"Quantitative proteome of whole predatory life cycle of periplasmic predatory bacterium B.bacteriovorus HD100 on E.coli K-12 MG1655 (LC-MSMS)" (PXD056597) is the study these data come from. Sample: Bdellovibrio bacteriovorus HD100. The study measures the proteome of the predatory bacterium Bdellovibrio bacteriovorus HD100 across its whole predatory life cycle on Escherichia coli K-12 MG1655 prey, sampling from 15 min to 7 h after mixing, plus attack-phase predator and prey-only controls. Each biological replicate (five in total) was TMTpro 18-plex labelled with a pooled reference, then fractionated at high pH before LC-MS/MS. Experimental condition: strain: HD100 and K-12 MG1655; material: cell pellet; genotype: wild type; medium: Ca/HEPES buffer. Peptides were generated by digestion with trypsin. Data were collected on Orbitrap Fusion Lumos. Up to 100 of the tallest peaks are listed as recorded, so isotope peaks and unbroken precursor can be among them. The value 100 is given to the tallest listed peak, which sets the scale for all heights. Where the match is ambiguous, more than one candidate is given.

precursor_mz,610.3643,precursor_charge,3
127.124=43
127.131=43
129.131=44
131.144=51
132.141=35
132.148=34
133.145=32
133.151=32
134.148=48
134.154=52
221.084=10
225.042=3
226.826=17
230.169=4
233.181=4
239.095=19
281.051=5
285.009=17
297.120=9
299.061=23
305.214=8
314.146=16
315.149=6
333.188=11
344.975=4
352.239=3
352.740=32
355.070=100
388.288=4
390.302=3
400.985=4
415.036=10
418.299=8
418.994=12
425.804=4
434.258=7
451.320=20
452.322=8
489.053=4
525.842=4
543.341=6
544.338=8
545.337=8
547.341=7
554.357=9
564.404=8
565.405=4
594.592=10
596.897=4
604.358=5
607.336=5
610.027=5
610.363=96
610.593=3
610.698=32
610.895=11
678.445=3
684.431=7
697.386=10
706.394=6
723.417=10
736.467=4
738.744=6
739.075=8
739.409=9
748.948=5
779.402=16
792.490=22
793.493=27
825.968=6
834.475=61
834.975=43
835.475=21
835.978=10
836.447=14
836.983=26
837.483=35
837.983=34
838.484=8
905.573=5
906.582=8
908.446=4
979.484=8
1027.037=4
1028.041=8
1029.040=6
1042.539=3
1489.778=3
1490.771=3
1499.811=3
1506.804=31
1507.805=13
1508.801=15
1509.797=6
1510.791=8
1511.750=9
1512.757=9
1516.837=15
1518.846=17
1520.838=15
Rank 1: [TMTpro]-LK[TMTpro]AEGLFESAR
Probability: 90%
PTMs: a TMTpro tag on the N-terminus and a TMTpro tag on K2 | Elemental formula: C70[13C]14H139N17[15N]4O23 | Theoretical neutral mass: 1828.0704 Da | Error: +0.4 ppm | Backbone bonds with an ion: 7 of 10 | From protein: Exodeoxyribonuclease 7 large subunit (xseA, Q6MR97) | Organism: Bdellovibrio bacteriovorus | Neutral mass: 1828.071 Da
Ions assigned: reporter ion = 127.124, reporter ion = 127.131, reporter ion = 129.131, reporter ion = 131.144, reporter ion = 132.141, reporter ion = 132.148, reporter ion = 133.145, reporter ion = 133.151, reporter ion = 134.148, reporter ion = 134.154, whole tag = 305.214, y3 = 333.188, a1 = 390.302, b1 = 418.299, b2(2+) = 425.804, b4(2+) = 525.842, b5(2+) = 554.357, parent-H2O(3+) = 604.358, parent(3+) = 610.363, parent(3+) isotope = 610.698, b7(2+) = 684.431, y10-H2O(2+) = 697.386, y10(2+) = 706.394, b8(2+) = 748.948, y7 = 779.402, y8 = 908.446, y9 = 979.484